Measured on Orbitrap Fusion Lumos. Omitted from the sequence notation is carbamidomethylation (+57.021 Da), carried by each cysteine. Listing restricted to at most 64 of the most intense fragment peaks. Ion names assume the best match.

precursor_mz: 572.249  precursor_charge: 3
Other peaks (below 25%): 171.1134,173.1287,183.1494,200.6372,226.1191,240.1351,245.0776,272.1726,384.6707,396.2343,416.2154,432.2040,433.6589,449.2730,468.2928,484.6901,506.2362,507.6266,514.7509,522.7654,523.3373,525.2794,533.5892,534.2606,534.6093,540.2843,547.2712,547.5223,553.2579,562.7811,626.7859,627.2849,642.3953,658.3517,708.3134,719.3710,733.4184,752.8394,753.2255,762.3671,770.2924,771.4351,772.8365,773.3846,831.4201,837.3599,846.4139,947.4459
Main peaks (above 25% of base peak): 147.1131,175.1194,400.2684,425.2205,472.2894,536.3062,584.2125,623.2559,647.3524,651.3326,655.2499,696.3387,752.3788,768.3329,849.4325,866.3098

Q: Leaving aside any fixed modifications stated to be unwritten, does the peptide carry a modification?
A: Yes. Modification list: phosphorylation on S3.

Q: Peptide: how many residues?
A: Peptide length = 15 residues.

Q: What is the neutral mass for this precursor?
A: Mass (neutral) 1713.725 Da, computed as (m/z − 1.00728) × 3.

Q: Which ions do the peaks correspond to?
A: {"147.1131": "y(1) +K", "449.2730": "y(4) +SSK", "536.3062": "y(5) +S", "651.3326": "y(6) +D", "752.3788": "y(7) +T", "849.4325": "y(8) +P", "425.2205": "y(8)++", "866.3098": "b(7)", "433.6589": "b(7)++", "831.4201": "y(8)-H2O", "416.2154": "y(8)-H2O++", "506.2362": "b(5)-H3PO4", "768.3329": "b(7)-H3PO4", "384.6707": "b(7)-H3PO4++"}

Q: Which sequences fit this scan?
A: IAS[+79.9663]HDFDPTDSSSKK
How sure: firm

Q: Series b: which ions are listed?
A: b7.

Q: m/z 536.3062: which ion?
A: m/z 536.3062 represents y(5), namely the last 5 residues (SSSKK), charge 1+.

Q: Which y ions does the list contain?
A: y1, y4, y5, y6, y7 and y8.